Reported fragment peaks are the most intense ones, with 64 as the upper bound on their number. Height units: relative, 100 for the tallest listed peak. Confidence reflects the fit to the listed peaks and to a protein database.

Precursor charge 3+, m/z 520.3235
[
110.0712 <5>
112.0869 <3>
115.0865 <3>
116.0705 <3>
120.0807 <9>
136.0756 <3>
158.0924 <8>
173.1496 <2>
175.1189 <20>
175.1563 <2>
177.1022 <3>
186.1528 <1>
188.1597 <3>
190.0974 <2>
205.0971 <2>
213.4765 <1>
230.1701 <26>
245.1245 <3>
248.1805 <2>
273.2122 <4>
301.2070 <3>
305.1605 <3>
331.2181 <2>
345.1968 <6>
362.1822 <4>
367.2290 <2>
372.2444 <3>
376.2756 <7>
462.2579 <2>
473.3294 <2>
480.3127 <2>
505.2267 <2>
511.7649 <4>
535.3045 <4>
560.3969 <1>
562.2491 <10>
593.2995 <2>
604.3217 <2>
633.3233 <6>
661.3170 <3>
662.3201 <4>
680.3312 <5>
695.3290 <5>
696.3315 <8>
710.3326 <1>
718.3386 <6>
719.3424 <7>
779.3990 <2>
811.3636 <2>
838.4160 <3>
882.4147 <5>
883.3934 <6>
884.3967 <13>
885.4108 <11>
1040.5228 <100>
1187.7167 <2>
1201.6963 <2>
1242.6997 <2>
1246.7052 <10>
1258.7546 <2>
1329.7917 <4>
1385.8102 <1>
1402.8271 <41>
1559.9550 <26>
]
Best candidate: [TMT6plex]-AAYYQK[TMT6plex]K[TMT6plex] (strong, 90%)
Chemical formula: C65[13C]12H122N13[15N]3O17 | Error: -0.1 ppm | Share of listed intensity explained: 12% | Bonds covered: 4 of 6 | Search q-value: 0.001 | Protein match: Syntaxin-12 (STX12, Q86Y82) | Neutral mass: 1557.949 Da
Explained peaks:
[
110.0712 <5> [?]
112.0869 <3> [?]
115.0865 <3> [?]
116.0705 <3> [?]
120.0807 <9> [?]
136.0756 <3> [Imm-Y]
158.0924 <8> [?]
173.1496 <2> [?]
175.1189 <20> [?]
175.1563 <2> [?]
177.1022 <3> [?]
186.1528 <1> [?]
188.1597 <3> [?]
190.0974 <2> [?]
205.0971 <2> [?]
213.4765 <1> [?]
230.1701 <26> [whole tag]
245.1245 <3> [?]
248.1805 <2> [?]
273.2122 <4> [a1]
301.2070 <3> [b1]
305.1605 <3> [?]
331.2181 <2> [?]
345.1968 <6> [?]
362.1822 <4> [?]
367.2290 <2> [?]
372.2444 <3> [b2]
376.2756 <7> [y1]
462.2579 <2> [?]
473.3294 <2> [?]
480.3127 <2> [?]
505.2267 <2> [?]
511.7649 <4> [?]
535.3045 <4> [b3]
560.3969 <1> [?]
562.2491 <10> [?]
593.2995 <2> [?]
604.3217 <2> [?]
633.3233 <6> [?]
661.3170 <3> [?]
662.3201 <4> [?]
680.3312 <5> [?]
695.3290 <5> [?]
696.3315 <8> [?]
710.3326 <1> [?]
718.3386 <6> [?]
719.3424 <7> [?]
779.3990 <2> [?]
811.3636 <2> [?]
838.4160 <3> [?]
882.4147 <5> [?]
883.3934 <6> [?]
884.3967 <13> [?]
885.4108 <11> [?]
1040.5228 <100> [?]
1187.7167 <2> [y5]
1201.6963 <2> [?]
1242.6997 <2> [?]
1246.7052 <10> [?]
1258.7546 <2> [y6]
1329.7917 <4> [?]
1385.8102 <1> [?]
1402.8271 <41> [?]
1559.9550 <26> [?]
]

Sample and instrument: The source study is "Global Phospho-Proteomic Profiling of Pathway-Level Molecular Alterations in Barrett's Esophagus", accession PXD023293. Organism(s): Homo sapiens. Recorded for this sample: material: esophageal biopsy; multiplexed: Barrett's esophagus, paired adjacent normal and non-Barrett's control biopsies. Proteins were proteolysed with trypsin. Spectra from Q Exactive HF-X. The peak lists were processed by MaxQuant, which moves fragments of known charge to their 1+ m/z.